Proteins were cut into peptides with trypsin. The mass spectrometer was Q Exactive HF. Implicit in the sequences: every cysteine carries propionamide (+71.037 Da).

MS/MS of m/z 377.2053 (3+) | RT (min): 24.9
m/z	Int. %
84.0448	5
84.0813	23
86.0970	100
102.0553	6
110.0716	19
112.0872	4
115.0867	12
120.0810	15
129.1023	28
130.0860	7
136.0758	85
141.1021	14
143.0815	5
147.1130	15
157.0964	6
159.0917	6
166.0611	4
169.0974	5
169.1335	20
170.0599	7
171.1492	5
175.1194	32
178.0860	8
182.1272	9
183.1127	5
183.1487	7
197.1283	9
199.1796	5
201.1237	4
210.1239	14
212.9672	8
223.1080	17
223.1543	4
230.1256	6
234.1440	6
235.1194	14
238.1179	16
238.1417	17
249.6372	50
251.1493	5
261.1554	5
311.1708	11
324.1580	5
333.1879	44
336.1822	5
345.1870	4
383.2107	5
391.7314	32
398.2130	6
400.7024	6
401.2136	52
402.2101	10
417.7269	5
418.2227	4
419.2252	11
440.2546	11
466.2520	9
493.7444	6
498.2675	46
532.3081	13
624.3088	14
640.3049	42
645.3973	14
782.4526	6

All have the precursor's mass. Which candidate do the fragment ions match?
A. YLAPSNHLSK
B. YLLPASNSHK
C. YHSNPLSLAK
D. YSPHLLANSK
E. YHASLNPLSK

Answer D: YSPHLLANSK. Ion matches (b and y): 2 for A, 1 for B, 1 for C, 8 for D and 2 for E.

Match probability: 0.99
Labelled peaks: 86.0970 immonium L/I, 136.0758 immonium Y, 401.2136 y4-H2O, 391.7314 y7++, 129.1023 y1-H2O, 84.0813 immonium K-NH3, 110.0716 immonium H, 223.1080 a2, 147.1130 y1, 645.3973 y6, 532.3081 y5, 440.2546 y8++, 419.2252 y4, 130.0860 y1-NH3, 234.1440 y2, 782.4526 y7, 383.2107 y7-NH3++